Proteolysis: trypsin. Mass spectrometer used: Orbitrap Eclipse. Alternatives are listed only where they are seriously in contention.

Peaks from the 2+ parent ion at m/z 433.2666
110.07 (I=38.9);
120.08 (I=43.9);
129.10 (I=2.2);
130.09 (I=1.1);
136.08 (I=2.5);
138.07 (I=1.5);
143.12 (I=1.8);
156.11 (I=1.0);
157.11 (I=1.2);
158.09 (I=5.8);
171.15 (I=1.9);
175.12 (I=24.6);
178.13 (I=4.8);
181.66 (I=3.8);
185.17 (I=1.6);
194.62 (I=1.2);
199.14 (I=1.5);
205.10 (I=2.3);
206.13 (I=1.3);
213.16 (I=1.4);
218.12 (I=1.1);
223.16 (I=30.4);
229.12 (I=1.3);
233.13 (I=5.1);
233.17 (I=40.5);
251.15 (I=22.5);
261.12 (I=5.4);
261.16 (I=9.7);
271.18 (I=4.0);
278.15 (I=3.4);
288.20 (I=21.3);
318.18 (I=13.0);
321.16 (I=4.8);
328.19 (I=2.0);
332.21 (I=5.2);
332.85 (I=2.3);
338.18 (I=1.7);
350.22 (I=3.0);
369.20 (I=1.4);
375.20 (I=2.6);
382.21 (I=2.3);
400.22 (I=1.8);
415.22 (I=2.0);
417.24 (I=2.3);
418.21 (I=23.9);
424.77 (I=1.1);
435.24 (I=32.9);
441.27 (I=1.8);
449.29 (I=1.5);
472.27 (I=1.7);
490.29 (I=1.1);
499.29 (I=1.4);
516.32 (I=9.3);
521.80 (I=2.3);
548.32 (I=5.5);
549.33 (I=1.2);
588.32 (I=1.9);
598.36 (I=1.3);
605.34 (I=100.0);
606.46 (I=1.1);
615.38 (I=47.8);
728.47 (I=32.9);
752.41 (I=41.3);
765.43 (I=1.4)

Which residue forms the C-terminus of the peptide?
That is arginine (R).

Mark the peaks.
175.12 is y1 +R; 288.20 is y2 +L; 516.32 is y4 +VE; 615.38 is y5 +V; 728.47 is y6 +L; 251.15 is b2 +HL; 350.22 is b3 +V; 449.29 is b4 +V; 157.11 is y1-18; 158.09 is y1-17; 271.18 is y2-17; 400.22 is y3-17; 499.29 is y4-17; 598.36 is y5-17; 332.21 is b3-18; 223.16 is a2; 328.19 is int. VVE; 441.27 is int. LVVE; 110.07 is immonium H

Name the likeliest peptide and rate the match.
#1 HLVVELR, 99%

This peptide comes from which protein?
Putative cytochrome P450 126 (cyp126, P9WPN9), residues 406 to 412.

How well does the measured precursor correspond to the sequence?
A theoretical m/z of 433.2663 puts the error at +0.6 ppm.

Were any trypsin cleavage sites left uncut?
No site was missed.